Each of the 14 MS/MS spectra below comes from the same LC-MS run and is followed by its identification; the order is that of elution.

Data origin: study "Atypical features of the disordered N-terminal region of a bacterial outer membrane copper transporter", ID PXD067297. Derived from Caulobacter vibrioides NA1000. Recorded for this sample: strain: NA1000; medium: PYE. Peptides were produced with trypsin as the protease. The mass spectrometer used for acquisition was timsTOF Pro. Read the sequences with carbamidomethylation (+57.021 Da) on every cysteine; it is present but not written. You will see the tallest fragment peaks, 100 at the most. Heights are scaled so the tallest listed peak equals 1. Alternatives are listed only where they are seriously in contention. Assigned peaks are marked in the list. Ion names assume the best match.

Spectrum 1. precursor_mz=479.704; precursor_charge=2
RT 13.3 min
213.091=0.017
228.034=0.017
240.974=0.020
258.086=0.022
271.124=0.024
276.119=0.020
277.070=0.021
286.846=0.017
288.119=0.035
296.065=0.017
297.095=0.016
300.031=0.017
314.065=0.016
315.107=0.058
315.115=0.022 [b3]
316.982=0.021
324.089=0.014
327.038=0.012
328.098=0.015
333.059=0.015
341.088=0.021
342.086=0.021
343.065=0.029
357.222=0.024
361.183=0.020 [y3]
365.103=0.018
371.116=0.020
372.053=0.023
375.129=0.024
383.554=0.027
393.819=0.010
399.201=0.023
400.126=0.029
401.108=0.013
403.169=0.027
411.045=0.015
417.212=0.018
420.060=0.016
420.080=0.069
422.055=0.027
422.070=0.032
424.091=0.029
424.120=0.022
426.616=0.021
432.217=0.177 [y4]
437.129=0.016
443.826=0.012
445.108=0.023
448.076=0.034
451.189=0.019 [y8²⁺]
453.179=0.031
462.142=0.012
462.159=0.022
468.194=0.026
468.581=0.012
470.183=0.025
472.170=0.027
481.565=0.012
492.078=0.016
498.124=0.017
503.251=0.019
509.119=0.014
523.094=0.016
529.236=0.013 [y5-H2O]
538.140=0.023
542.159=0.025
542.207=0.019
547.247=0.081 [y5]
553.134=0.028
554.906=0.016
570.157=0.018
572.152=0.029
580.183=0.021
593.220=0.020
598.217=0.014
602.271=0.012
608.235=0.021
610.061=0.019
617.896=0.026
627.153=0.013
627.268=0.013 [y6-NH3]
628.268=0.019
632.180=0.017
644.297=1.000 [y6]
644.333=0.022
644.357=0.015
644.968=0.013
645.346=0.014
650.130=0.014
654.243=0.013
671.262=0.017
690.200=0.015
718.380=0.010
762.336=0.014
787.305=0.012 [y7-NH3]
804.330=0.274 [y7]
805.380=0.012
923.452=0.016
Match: GPCPDAADR (99%)
Bond coverage: 6 of 8

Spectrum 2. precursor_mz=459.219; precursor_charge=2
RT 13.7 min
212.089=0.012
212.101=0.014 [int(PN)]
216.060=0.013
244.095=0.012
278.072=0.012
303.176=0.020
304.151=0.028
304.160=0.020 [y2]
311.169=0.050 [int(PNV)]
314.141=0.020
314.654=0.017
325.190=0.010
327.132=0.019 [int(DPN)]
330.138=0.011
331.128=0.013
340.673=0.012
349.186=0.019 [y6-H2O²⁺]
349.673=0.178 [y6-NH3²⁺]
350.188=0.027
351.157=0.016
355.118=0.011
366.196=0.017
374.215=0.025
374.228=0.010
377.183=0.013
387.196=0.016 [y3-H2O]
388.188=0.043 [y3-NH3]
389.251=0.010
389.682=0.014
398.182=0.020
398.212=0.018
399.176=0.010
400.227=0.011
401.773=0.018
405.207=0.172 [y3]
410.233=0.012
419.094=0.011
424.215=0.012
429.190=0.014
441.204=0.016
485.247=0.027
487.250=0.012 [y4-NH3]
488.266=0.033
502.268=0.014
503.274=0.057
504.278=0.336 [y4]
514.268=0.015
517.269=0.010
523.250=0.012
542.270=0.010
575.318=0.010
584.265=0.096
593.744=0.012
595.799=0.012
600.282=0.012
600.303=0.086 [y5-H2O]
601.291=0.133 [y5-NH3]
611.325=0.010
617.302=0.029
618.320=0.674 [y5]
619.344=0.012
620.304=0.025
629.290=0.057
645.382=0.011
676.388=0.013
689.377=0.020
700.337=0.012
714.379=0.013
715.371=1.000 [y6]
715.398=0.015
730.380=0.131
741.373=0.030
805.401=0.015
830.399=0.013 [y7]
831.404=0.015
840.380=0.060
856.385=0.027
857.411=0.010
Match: SDPNVTER (99%)
Bond coverage: 6 of 7

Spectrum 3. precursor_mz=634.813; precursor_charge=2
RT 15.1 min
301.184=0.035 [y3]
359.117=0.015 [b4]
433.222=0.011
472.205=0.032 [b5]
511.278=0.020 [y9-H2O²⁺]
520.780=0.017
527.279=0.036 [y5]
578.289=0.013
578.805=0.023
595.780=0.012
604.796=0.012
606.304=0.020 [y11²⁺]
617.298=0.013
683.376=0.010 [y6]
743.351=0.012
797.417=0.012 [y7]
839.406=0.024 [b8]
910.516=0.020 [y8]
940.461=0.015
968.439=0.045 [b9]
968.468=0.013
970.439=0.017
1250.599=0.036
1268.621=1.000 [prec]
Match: GGDELNRPEPGK (99%)
Bond coverage: 7 of 11

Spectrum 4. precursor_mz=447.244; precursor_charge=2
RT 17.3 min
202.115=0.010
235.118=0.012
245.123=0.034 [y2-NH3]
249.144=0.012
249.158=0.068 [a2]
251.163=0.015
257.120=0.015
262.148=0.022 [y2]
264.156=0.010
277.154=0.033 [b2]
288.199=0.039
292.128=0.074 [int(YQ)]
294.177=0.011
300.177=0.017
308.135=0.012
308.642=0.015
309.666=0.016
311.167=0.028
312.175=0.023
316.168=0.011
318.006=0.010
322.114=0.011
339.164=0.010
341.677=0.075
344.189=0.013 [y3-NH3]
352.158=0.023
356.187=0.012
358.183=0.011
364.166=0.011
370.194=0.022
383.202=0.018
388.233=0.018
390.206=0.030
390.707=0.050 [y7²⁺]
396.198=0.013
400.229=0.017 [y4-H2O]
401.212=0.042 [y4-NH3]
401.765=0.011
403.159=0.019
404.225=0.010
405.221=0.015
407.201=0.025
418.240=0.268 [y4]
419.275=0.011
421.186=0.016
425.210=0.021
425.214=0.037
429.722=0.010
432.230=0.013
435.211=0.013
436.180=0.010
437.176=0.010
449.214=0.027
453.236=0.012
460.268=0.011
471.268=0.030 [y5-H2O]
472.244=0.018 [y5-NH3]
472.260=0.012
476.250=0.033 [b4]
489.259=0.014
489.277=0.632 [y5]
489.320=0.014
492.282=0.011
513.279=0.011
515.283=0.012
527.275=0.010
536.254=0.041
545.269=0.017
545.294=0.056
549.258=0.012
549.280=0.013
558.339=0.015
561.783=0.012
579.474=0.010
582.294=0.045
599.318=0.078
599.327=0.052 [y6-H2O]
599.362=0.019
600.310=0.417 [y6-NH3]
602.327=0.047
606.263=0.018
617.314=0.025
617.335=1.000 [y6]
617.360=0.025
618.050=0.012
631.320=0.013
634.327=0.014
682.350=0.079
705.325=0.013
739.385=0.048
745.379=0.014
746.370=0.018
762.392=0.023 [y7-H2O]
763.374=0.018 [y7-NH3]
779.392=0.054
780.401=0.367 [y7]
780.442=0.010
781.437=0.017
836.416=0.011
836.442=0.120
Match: LYQAGVSR (99%)
Bond coverage: 5 of 7

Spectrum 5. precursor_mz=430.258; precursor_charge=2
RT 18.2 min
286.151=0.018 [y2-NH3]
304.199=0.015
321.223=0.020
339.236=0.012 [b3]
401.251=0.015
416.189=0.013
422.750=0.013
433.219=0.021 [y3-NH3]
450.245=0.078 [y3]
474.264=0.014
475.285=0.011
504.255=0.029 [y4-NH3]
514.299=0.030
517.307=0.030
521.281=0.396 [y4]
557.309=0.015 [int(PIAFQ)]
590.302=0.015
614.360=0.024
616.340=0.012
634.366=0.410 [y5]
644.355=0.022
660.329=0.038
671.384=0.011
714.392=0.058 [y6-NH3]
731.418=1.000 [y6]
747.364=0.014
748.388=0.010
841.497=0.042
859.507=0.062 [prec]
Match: KPIAFQR (99%)
Bond coverage: 4 of 6

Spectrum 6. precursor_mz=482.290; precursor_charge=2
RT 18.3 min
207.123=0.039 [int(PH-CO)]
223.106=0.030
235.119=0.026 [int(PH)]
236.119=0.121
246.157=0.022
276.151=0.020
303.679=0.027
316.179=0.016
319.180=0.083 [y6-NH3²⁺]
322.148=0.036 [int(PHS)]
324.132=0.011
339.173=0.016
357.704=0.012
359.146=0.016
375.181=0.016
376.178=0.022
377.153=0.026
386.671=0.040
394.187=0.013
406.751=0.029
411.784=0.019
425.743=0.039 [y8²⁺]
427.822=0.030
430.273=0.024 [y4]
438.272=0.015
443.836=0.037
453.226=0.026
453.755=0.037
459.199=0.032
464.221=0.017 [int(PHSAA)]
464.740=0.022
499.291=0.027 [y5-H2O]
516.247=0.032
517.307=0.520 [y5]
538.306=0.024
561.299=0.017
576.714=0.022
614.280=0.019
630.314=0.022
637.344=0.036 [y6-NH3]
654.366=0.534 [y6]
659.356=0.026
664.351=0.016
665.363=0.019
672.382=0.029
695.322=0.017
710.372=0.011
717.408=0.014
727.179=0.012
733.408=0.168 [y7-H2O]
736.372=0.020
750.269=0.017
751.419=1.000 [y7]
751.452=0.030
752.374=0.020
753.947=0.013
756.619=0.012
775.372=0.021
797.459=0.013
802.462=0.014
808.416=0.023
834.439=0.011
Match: IVPHSAALR (99%)
Bond coverage: 5 of 8

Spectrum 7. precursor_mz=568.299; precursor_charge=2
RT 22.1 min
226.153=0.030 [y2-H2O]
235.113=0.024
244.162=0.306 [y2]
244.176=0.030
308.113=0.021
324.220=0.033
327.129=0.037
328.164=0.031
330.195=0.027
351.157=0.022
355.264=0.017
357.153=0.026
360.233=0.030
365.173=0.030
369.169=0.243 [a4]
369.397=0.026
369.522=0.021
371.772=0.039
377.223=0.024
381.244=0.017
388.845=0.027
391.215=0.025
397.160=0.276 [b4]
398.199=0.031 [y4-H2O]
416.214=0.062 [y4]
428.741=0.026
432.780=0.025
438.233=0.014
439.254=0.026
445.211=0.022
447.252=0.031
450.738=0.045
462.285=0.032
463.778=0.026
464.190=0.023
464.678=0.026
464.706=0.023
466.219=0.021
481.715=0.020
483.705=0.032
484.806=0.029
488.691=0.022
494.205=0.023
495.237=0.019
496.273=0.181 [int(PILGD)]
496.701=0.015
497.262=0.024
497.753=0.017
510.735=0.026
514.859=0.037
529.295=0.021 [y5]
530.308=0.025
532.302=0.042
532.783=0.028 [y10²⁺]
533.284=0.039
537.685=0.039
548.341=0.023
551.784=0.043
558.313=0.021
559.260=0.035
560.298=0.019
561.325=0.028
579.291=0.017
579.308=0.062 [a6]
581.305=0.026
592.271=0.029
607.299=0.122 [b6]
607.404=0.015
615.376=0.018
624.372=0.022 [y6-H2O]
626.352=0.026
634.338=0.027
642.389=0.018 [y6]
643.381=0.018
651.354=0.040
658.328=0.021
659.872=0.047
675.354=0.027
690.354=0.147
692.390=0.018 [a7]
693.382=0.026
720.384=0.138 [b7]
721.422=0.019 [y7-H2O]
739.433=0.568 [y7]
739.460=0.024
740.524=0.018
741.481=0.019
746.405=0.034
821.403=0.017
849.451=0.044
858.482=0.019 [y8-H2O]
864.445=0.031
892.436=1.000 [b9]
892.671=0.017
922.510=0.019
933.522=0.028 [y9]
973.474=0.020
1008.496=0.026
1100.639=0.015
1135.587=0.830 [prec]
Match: AMGHPILGDPK (99%)
Bond coverage: 7 of 10

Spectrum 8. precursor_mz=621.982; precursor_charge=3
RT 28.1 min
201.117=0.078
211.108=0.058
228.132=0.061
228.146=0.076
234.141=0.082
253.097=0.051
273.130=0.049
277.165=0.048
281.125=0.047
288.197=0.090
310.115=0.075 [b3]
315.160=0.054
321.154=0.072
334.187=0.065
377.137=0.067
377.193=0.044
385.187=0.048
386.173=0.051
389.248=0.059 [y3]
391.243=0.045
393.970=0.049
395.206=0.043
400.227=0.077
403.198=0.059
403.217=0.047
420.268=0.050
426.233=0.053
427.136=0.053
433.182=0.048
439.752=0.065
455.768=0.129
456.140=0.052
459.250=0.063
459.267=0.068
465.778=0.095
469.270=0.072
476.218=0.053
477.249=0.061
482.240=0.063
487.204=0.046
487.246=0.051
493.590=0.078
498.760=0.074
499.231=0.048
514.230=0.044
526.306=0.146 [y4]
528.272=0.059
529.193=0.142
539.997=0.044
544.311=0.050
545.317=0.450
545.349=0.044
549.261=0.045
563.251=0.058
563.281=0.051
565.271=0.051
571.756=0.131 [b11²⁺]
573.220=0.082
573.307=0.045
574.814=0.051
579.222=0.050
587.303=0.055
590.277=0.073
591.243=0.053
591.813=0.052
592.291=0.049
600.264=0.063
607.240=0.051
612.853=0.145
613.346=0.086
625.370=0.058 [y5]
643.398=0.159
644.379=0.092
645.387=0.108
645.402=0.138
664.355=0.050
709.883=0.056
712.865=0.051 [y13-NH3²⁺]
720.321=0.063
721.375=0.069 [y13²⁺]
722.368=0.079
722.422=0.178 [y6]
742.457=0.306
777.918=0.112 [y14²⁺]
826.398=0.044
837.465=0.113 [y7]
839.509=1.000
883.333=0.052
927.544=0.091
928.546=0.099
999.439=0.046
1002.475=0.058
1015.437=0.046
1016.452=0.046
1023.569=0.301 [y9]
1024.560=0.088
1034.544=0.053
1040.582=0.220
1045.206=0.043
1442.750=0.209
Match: GDHLPYGTSVDPVHITR (90%)
Bond coverage: 8 of 16

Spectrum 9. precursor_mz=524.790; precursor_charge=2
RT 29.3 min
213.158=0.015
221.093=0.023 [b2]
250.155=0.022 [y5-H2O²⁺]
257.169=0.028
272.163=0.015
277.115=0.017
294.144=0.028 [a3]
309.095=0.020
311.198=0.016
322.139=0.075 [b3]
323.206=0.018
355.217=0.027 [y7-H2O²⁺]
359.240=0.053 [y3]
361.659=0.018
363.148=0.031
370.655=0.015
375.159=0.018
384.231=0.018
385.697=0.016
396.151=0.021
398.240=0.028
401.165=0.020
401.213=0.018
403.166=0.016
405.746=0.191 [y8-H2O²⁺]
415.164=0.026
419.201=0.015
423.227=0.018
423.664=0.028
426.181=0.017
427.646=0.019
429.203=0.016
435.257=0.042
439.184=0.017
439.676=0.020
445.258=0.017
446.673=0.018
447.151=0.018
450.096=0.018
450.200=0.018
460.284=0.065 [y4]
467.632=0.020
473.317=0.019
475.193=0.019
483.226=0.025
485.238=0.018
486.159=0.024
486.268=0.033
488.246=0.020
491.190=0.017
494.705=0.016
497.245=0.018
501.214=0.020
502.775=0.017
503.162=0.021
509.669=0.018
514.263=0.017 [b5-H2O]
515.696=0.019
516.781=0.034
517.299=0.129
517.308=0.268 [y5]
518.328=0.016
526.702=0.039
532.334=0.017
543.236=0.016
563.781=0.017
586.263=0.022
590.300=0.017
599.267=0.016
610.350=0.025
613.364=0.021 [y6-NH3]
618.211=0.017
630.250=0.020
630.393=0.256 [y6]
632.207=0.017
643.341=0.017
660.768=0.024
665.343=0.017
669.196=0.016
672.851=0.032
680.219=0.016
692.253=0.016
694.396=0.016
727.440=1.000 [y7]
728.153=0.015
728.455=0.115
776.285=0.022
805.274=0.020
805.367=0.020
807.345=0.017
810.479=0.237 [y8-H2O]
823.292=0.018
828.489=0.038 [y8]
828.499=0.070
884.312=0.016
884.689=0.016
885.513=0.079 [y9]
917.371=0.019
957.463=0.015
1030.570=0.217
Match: YGTPLGTALR (99%)
Bond coverage: 7 of 9

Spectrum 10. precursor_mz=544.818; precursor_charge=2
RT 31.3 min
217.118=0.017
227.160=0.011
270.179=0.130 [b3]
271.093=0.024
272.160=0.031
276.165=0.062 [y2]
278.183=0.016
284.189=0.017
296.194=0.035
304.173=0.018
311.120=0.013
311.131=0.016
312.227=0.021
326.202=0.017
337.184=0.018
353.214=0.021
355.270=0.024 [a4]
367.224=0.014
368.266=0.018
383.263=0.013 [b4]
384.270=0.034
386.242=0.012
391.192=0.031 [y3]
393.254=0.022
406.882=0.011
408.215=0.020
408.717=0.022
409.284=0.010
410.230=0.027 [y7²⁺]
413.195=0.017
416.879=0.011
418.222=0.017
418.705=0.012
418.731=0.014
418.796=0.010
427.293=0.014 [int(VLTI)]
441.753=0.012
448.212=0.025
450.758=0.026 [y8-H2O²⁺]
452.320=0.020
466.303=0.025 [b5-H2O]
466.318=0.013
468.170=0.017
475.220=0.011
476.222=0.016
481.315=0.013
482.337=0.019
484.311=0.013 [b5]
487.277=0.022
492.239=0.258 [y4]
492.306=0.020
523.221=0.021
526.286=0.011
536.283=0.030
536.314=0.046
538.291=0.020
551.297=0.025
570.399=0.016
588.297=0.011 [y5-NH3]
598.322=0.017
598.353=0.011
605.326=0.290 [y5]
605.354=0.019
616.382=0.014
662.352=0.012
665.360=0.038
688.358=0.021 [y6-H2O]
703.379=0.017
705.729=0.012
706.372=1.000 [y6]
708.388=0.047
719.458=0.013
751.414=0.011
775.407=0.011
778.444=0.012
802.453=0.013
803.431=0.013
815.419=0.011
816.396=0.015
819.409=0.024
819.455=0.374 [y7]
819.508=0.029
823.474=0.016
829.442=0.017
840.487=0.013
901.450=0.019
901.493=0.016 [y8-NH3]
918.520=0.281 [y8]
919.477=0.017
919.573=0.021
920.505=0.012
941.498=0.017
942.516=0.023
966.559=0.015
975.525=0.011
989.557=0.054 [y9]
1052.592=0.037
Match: VAVLTITDTR (99%)
Bond coverage: 8 of 9

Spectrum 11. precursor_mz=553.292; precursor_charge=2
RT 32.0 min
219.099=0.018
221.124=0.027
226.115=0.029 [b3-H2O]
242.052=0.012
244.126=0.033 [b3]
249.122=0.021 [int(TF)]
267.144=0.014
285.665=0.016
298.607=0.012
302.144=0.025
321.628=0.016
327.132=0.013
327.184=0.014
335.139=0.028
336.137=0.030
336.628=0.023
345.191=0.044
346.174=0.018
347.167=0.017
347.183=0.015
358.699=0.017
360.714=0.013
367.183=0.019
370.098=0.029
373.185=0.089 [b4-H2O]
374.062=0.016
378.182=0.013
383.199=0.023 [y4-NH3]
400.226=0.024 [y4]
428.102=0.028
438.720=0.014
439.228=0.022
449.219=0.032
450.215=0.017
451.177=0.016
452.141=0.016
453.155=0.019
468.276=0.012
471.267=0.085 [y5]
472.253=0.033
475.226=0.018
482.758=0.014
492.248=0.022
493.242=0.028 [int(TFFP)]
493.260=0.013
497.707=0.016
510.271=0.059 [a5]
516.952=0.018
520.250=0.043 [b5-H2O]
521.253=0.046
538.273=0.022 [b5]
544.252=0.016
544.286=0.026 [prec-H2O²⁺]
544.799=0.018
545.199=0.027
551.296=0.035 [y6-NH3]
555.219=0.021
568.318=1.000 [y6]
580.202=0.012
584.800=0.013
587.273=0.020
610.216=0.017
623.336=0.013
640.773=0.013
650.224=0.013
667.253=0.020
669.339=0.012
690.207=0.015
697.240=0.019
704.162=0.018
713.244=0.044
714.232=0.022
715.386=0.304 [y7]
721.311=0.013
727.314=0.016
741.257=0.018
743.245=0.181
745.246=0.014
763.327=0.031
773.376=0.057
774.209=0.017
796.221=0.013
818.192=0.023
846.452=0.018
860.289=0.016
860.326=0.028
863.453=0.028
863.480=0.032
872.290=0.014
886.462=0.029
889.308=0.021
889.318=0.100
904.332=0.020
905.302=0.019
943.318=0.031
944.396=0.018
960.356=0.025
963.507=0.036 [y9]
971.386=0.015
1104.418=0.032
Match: AATFFPAGPAR (99%)
Bond coverage: 6 of 10

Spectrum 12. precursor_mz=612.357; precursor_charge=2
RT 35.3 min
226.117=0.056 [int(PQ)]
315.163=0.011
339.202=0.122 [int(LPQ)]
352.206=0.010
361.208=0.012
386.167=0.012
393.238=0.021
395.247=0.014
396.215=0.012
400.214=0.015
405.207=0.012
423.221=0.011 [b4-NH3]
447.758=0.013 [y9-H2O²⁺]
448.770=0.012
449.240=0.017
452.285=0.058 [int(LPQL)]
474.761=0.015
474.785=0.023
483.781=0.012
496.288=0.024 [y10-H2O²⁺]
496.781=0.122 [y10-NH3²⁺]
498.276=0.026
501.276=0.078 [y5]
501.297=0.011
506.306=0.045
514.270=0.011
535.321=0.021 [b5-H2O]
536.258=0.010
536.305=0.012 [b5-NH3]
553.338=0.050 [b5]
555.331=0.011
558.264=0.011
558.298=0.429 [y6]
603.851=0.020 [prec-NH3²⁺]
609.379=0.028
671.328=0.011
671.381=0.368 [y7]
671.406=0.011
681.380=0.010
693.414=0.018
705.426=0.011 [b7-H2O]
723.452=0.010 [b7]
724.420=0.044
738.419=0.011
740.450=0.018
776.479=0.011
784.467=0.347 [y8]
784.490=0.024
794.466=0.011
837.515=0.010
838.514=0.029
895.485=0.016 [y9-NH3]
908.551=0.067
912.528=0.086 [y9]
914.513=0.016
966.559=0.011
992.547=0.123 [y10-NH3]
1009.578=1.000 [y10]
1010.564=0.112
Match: TLPQLIGGATPR (99%)
Bond coverage: 6 of 11

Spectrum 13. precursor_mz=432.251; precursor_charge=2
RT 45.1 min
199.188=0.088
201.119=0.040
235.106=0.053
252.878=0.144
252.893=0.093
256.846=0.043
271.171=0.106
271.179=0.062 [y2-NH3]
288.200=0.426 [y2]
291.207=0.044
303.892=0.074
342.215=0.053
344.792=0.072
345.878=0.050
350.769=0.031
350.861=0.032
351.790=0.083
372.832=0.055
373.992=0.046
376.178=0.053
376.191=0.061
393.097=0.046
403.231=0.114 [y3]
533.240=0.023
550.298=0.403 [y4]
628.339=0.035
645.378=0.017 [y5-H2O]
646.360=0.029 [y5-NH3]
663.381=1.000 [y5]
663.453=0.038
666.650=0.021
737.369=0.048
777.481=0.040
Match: SLLFDLR (99%)
Bond coverage: 4 of 6

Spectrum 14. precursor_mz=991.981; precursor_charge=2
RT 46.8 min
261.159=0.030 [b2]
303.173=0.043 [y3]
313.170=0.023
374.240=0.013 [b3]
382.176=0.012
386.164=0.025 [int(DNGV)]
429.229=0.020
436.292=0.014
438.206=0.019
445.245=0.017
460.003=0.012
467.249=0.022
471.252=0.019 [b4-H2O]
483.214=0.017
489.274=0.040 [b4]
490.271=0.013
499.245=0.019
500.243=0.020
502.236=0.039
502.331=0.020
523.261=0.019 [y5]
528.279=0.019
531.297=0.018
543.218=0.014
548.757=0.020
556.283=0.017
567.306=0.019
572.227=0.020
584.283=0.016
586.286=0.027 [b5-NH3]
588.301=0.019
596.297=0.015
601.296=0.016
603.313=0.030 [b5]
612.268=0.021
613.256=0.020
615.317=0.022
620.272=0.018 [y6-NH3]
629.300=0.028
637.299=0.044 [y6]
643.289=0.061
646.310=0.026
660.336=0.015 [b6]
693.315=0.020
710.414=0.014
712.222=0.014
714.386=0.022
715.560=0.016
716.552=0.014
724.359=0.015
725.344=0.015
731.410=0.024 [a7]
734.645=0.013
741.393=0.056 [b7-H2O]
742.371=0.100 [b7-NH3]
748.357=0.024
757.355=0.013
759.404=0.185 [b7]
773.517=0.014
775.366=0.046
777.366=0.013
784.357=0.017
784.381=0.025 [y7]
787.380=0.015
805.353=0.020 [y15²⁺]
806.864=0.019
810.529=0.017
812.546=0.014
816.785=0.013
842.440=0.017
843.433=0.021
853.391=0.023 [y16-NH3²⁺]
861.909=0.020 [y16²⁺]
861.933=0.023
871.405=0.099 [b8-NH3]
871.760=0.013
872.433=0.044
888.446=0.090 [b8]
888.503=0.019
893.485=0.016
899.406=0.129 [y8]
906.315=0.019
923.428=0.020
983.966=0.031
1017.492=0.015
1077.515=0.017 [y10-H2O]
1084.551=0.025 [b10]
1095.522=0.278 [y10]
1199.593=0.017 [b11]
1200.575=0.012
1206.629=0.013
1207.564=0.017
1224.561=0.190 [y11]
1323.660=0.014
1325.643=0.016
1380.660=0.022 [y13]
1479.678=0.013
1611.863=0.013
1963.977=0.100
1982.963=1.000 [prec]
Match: FLIDNGVEPVDFNGYGAR (99%)
Bond coverage: 12 of 17